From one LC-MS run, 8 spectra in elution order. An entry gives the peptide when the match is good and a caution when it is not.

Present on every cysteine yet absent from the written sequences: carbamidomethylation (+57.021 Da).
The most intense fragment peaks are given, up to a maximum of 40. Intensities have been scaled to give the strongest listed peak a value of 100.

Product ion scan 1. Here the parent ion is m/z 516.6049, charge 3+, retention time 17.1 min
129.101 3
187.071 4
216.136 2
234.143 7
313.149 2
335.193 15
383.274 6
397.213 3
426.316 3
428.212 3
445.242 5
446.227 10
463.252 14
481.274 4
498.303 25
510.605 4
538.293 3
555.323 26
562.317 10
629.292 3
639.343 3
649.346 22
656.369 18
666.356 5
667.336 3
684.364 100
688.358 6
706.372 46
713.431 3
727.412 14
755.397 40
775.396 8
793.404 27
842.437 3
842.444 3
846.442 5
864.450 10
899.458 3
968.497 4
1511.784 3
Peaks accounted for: y2 234.143; y3 335.193; y4 463.252; y5 562.317; y6 649.346; y7 706.372; y8 793.404; y8^2+ 397.213; y9 864.450; b3 383.274; b4 498.303; b5 555.323; b6 684.364; b7 755.397; b8 842.437; b9 899.458; y1-H2O 129.101; y2-H2O 216.136; y4-H2O 445.242; y4-NH3 446.227; y7-H2O 688.358; y8-H2O 775.396; y9-H2O 846.442; b4-NH3 481.274; b5-NH3 538.293; b6-H2O 666.356; b6-NH3 667.336; b10-H2O 968.497; a6 656.369; a7 727.412; precursor-H2O^3+ 510.605; internal-GE 187.071
Candidates, best first: {"RLLDGEASGSVQTSK": 0.99}

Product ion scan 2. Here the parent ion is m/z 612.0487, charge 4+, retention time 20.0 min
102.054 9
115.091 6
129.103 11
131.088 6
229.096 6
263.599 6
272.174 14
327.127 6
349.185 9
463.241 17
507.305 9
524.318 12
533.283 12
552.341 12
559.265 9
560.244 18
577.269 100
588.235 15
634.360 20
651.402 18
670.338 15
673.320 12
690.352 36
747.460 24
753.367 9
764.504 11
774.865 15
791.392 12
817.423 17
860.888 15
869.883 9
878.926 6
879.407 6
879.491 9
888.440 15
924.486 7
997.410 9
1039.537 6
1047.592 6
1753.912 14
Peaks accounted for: y3 349.185; y5 577.269; y6 690.352; y7 791.392; b6 651.402; b9 1039.537; y5-H2O 559.265; y5-NH3 560.244; y6-NH3 673.320; b6-NH3 634.360; b7-NH3 747.460; immonium E 102.054
Candidates, best first: {"QGRPIVICDKEDNETINNSSR": 0.90}

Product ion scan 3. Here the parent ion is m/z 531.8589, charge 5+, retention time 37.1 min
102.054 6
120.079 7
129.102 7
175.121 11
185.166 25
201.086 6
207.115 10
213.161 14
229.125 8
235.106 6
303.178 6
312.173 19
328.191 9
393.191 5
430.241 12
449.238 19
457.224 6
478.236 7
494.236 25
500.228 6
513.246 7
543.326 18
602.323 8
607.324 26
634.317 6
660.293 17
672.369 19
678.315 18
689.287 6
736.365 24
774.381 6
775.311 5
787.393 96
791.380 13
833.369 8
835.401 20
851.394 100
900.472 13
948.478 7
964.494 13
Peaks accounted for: y1 175.121; y2 312.173; y3 449.238; y5 678.315; y6 791.380; y8^2+ 513.246; b6 775.311; y5-H2O 660.293; b8-NH3^2+ 500.228; immonium E 102.054; immonium F 120.079
Candidates, best first: {"CQKDQDKIATLEAESFINDHHR": 0.90}

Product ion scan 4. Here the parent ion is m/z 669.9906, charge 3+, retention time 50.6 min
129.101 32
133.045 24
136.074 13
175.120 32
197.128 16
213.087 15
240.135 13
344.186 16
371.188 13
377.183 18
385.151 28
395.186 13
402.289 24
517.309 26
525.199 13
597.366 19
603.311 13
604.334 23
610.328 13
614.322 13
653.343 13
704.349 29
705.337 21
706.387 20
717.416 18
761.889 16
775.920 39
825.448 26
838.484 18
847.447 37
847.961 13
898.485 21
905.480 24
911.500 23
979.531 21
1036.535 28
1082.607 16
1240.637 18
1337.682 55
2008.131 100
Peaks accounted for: y1 175.120; y6 704.349; y9 1036.535; y11 1240.637; y12 1337.682; y14^2+ 761.889; b3 385.151; a2 197.128; immonium C(cam) 133.045
Candidates, best first: {"(pyro)-QLCTGQPGFGFKGSTFHR": 0.90}

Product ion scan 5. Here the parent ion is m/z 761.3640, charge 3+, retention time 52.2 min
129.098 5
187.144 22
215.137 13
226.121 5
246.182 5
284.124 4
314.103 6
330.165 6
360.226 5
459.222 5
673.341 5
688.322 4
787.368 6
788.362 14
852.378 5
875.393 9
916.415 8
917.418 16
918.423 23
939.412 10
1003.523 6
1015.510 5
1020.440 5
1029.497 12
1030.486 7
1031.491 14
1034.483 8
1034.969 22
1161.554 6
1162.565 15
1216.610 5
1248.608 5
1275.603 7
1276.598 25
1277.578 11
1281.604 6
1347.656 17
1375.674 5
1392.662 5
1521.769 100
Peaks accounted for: y7 852.378; y8 939.412; y18^2+ 1034.483; b2 215.137; b3 330.165; y12-H2O 1375.674; a2 187.144
Candidates, best first: {"TLDSEVDEINKVSDLQDM(ox)SK": 0.60, "another sequence or form": 0.40}

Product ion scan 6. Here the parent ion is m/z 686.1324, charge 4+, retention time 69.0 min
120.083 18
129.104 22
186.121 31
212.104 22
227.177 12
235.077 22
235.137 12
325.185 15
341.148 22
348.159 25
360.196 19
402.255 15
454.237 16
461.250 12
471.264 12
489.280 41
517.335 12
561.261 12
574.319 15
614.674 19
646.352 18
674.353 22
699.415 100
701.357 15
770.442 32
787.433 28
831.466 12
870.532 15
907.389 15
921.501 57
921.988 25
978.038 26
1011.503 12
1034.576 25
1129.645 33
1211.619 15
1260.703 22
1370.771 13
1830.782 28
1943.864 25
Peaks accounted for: y4 517.335; y11 1260.703; y16^2+ 921.501; y16^3+ 614.674; y17^2+ 978.038; y18^2+ 1034.576; b5 561.261; b6 674.353; b7 787.433; y12-H2O 1370.771; a2 186.121; a6 646.352; internal-LPN 325.185; internal-SM(ox)L 348.159
Candidates, best first: {"NVSM(ox)LIILPNEIQDKTTGLQKLEK": 0.90}

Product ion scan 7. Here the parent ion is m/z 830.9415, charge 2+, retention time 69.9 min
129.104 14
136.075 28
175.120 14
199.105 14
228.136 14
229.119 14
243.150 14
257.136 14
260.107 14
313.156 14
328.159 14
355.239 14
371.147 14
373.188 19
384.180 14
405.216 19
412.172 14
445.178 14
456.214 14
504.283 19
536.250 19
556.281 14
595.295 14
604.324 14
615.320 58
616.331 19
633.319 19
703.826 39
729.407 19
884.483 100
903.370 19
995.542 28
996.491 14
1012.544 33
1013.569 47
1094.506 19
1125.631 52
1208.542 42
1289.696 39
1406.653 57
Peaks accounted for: y1 175.120; y6 615.320; y9 884.483; y10 1012.544; y11 1125.631; b3 260.107; b4 373.188; b5 536.250; y10-NH3 995.542; immonium Y 136.075
Candidates, best first: {"GMALYIQGVIPTNAGR": 0.90}

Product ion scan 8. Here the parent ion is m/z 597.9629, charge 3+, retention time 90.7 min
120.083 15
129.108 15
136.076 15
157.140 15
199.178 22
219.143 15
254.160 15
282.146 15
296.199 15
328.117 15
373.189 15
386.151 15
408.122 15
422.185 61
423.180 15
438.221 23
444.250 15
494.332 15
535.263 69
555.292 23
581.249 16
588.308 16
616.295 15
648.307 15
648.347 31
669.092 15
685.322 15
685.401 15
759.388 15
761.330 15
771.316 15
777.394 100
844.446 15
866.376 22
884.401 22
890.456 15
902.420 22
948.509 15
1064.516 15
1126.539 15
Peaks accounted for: y3 422.185; y4 535.263; y5 648.347; y6 777.394; b9 902.420; y6-H2O 759.388; b8-H2O 771.316; b9-H2O 884.401; b11-H2O 1126.539
Candidates, best first: {"GLGTDEESLIEILCSR": 0.90}

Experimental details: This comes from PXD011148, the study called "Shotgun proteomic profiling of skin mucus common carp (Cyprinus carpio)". Species sampled: Cyprinus carpio. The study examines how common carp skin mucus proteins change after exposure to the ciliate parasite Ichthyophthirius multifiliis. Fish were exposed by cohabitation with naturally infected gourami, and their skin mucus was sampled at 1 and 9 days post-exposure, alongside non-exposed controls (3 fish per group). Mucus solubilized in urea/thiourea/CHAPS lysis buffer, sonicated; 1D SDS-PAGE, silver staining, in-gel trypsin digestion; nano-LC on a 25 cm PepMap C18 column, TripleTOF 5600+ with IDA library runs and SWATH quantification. Proteins were cut into peptides with trypsin. The instrument used was TripleTOF 5600.